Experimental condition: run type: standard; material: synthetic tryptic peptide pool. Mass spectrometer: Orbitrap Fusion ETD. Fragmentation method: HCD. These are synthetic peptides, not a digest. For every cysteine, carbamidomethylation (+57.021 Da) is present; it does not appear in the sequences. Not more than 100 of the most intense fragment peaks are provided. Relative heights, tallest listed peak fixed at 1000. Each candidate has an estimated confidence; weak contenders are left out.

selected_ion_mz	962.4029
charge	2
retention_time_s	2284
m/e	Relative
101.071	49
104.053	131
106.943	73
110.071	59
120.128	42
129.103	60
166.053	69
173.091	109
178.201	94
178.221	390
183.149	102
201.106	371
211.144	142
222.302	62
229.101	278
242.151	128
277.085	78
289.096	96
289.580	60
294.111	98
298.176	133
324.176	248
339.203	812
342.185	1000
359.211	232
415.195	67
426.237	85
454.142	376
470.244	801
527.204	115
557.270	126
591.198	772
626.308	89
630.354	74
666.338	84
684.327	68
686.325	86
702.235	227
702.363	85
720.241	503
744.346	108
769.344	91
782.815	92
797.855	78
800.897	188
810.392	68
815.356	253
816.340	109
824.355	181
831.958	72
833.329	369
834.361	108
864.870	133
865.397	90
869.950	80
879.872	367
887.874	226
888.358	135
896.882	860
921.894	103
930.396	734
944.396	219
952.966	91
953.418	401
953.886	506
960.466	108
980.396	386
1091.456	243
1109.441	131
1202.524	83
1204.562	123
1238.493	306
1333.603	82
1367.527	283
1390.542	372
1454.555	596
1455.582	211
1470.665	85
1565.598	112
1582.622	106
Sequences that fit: {"MPLQSEEEFIEHCQM(+15.99)": 0.50, "MPLQSEEEFLEHCQM(+15.99)": 0.50}
Precursor neutral mass: 1922.791 Da
Peaks accounted for (first sequence): 342.185 = b3, 896.882 = y14^2, 339.203 = int(PLQ), 470.244 = b4, 591.198 = y4, 930.396 = p-CH4SO^2, 1454.555 = y11, 953.886 = p-NH3^2, 720.241 = y5, 980.396 = y7, 454.142 = y3, 1390.542 = y11-CH4SO, 201.106 = a2, 833.329 = y6, 879.872 = b14^2, 1238.493 = y9, 1367.527 = y10, 229.101 = b2, 815.356 = b7, 324.176 = b3-H2O, 1091.456 = b9, 702.235 = y5-H2O, 887.874 = y14-H2O^2, 944.396 = b8, 1455.582 = y11 13C, 211.144 = int(PL), 888.358 = y14-NH3^2, 864.870 = y14-CH4SO^2, 104.053 = Imm-M, 1109.441 = y8, 242.151 = int(LQ), 557.270 = b5, 1204.562 = b10, 527.204 = y4-CH4SO, 1565.598 = y12-NH3, 1582.622 = y12, 183.149 = int(PL-CO), 294.111 = y2, 289.096 = int(CQ), 782.815 = y12-H2O^2, 686.325 = b6, 1470.665 = b12, 426.237 = int(PLQS), 1333.603 = b11, 277.085 = y2-NH3, 166.053 = y1, 684.327 = int(PLQSEE), 110.071 = Imm-H, 101.071 = Imm-Q